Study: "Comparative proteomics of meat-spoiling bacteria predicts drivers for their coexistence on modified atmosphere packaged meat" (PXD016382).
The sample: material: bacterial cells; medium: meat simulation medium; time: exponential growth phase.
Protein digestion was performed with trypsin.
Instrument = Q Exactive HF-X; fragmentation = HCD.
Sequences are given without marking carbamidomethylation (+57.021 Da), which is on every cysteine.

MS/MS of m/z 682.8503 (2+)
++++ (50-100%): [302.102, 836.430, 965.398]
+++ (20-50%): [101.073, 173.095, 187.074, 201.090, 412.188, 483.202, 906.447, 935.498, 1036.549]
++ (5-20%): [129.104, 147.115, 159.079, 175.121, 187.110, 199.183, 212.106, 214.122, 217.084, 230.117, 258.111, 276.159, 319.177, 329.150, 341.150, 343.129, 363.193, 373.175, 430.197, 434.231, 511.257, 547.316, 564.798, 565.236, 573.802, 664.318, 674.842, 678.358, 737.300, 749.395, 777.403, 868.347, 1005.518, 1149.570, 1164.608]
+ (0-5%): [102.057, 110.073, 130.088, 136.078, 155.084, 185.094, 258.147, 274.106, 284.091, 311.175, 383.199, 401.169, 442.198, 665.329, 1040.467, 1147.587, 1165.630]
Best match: AEQTVSAMLASEK - high, 99%
Modified residues: none
Molecular formula: C56H97N15O22S
Precursor mass error: +15.2 ppm
Explained intensity: 43%
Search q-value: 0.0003
Order not fixed by the main ion series: A1-E2
Identified fragments:
101.073 → imm(Q)
102.057 → imm(E)
129.104 → y1-H2O
130.088 → y1-NH3
147.115 → y1
173.095 → a2
201.090 → b2
258.147 → y2-H2O
276.159 → y2
329.150 → b3
363.193 → y3
412.188 → b4-H2O
430.197 → b4
434.231 → y4
511.257 → b5-H2O
547.316 → y5
573.802 → y11-H2O++
678.358 → y6
749.395 → y7
836.430 → y8
935.498 → y9
1036.549 → y10
1147.587 → y11-NH3
1164.608 → y11